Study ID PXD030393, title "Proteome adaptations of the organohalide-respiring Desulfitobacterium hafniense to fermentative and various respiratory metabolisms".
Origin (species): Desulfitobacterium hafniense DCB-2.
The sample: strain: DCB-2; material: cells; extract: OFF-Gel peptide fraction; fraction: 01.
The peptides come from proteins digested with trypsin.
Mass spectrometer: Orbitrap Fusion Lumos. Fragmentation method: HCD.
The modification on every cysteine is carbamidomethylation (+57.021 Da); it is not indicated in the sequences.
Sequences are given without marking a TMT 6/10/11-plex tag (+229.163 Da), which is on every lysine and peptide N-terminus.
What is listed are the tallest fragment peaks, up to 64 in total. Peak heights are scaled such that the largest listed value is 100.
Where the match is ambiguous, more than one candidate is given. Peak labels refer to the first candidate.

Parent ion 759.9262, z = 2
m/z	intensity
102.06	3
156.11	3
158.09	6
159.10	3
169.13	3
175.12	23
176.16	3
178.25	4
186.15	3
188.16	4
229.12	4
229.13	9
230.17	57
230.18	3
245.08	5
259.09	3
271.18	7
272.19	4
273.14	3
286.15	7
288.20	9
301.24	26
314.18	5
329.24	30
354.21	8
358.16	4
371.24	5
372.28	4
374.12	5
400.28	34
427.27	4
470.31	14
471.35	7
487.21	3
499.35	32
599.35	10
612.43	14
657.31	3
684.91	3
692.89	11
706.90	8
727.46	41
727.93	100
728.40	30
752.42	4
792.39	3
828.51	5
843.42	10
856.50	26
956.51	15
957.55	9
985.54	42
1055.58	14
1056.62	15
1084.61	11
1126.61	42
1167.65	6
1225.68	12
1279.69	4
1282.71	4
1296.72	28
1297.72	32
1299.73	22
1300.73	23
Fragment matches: 175.12 -> y(1)+ +R, 288.20 -> y(2)+ +L, 792.39 -> y(6)+, 329.24 -> b(1)+ +V, 400.28 -> b(2)+ +A, 499.35 -> b(3)+ +V, 612.43 -> b(4)+ +L, 727.46 -> b(5)+ +D, 856.50 -> b(6)+ +E, 985.54 -> b(7)+ +E, 1084.61 -> b(8)+ +V, 158.09 -> y(1)-NH3+, 271.18 -> y(2)-NH3+, 371.24 -> y(3)-CH4SO+, 470.31 -> y(4)-CH4SO+, 599.35 -> y(5)-CH4SO+, 728.40 -> y(6)-CH4SO+, 843.42 -> y(7)-CH4SO+, 956.51 -> y(8)-CH4SO+, 1055.58 -> y(9)-CH4SO+, 1126.61 -> y(10)-CH4SO+, 1167.65 -> b(9)-CH4SO+, 301.24 -> a(1)+, 372.28 -> a(2)+, 471.35 -> a(3)+, 828.51 -> a(6)+, 957.55 -> a(7)+, 1056.62 -> a(8)+, 727.93 -> parent-CH4SO++, 358.16 -> internal LDE, 374.12 -> internal DEE, 487.21 -> internal LDEE, 102.06 -> imm(E), 230.17 -> cleaved tag
Ranked matches: {"VAVLDEEVM[+15.9949]LR": "99%"}
Elemental formula: C63[13C]4H116N15[15N]O21S | Error: +3.4 ppm | Share of listed intensity explained: 74% | Bond coverage: 10 of 10 | Protein: mRNA interferase (Dhaf_1348, B8G286) | Organism: Desulfitobacterium hafniense | Precursor neutral mass: 1517.838 Da